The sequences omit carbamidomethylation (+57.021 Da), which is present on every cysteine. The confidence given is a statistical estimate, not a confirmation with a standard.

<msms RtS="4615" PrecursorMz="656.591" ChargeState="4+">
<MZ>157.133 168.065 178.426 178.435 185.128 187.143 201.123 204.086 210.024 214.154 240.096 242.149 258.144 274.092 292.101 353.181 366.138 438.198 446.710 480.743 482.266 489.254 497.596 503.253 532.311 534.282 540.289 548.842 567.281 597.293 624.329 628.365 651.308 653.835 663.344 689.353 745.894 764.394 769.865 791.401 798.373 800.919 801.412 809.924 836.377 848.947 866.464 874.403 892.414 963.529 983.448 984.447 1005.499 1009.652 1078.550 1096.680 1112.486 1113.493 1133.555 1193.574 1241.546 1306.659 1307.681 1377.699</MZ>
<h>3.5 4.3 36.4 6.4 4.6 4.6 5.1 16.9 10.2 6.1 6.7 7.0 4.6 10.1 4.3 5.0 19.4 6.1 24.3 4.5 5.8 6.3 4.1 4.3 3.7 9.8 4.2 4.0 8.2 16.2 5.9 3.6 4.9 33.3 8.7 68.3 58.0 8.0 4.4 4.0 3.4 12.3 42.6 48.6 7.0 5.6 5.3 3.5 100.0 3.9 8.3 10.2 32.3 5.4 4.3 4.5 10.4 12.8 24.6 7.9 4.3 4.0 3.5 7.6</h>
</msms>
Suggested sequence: YRITENDIQIALDDAKINFNEK [99%]
Modifications: none; Chemical formula: C115H183N31O39; Calculated monoisotopic mass: 2622.3289 Da; Intensity explained: 70%; Cleavages seen: 11 of 21; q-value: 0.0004; Organism: Homo sapiens; Neutral mass: 2622.335 Da
Marked peaks:
* 157.13 = int. IA-28
* 185.13 = int. IA
* 214.15 = int. IQ-28
* 242.15 = int. IQ
* 258.14 = y2-18
* 438.20 = b7-17^2
* 446.71 = b7^2
* 482.27 = y8^2
* 497.60 = y13^3
* 503.25 = b8^2
* 540.29 = y14^3
* 567.28 = b9^2
* 597.29 = y10^2
* 651.31 = y5
* 653.84 = y11^2
* 663.34 = b5
* 689.35 = y12^2
* 745.89 = y13^2
* 764.39 = y6
* 800.92 = y14-18^2
* 801.41 = y14-17^2
* 809.92 = y14^2
* 866.46 = y15^2
* 874.40 = b7-18
* 892.41 = b7
* 963.53 = y8
* 1005.50 = b8
* 1078.55 = y9
* 1133.56 = b9
* 1193.57 = y10
* 1306.66 = y11
* 1377.70 = y12

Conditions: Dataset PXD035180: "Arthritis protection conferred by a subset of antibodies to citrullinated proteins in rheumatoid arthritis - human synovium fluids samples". The material is from Homo sapiens. Immunoprecipitated proteins in 2 M urea, reduced with DTT, alkylated with iodoacetamide, digested with LysC then trypsin, C18 desalted. Label-free nanoLC 80 min gradient on Orbitrap Fusion Lumos. Sample details: material: synovial fluid, immunoprecipitated; clinical group: rheumatoid arthritis. Peptides were produced with trypsin as the protease. Setup: Orbitrap Fusion Lumos, HCD.